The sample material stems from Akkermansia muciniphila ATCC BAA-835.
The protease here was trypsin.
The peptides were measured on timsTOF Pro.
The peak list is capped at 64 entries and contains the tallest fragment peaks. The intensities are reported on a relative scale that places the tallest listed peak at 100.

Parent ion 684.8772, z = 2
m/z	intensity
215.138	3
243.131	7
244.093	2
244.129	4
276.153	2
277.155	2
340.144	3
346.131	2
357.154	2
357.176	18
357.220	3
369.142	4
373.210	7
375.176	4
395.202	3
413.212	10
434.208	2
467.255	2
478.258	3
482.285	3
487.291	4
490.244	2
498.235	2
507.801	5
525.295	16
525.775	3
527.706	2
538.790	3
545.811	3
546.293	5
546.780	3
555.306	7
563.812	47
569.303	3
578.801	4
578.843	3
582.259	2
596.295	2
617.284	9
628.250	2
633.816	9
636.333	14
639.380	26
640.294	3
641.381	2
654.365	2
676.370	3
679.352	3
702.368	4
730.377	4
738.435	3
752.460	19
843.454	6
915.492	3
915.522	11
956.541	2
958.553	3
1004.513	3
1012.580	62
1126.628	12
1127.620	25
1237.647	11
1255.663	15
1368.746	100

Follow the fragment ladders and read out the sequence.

Charge 2+ and m/z 684.8772 put the neutral mass of the precursor at 1367.740 Da.

Beginning at water plus a proton (19.018), read the y ions from the C-terminus:
y2 276.153: +257.135 = perhaps A + W, or E + K, or R + T (order unknown)
y3 413.212: +137.059 = H
y5 639.380: +226.168 = tentatively L/I + L/I
y6 752.460: +113.080 = L/I
y7 915.522: +163.062 = Y
y8 1012.580: +97.058 = P
y9 1126.628: +114.048 = N
y10 1255.663: +129.035 = E
Between the last y ion and the whole peptide (MH+): 113.08 = L/I

Start at 1.007 (a proton) and follow the b series from the N-terminus:
b2 243.131: +242.124 = perhaps E + L/I, or K + N (order unknown)
b3 357.176: +114.045 = N
b5 617.284: +260.108 = perhaps L/I + M(+15.99), or P + Y (order unknown)
b6 730.377: +113.093 = L/I
b7 843.454: +113.077 = L/I
b8 956.541: +113.087 = L/I
Difference between MH+ less water and the last b ion: 394.20 = residues not identified by this step

Reading, N- to C-terminus: LENPYLLLH<257.135> (unresolved stretches are given as masses). I and L are not distinguished.

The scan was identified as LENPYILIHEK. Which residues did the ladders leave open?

- EK: calculated 257.138, observed 257.135
Calculated mass 1367.745 Da; observed 1367.740 Da.

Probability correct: 0.99
Interpreted peaks: 215.138 = a2, 243.131 = b2, 244.093 = int. EN, 276.153 = y2, 277.155 = int. YI, 340.144 = b3-17, 357.176 = b3, 395.202 = y3-18, 413.212 = y3, 487.291 = int. PYIL, 538.790 = b9-17^2, 555.306 = y9-17^2, 563.812 = y9^2, 617.284 = b5, 639.380 = y5, 676.370 = prec-17^2, 730.377 = b6, 752.460 = y6, 843.454 = b7, 915.522 = y7, 956.541 = b8, 1012.580 = y8, 1126.628 = y9, 1237.647 = y10-18, 1255.663 = y10, 1368.746 = prec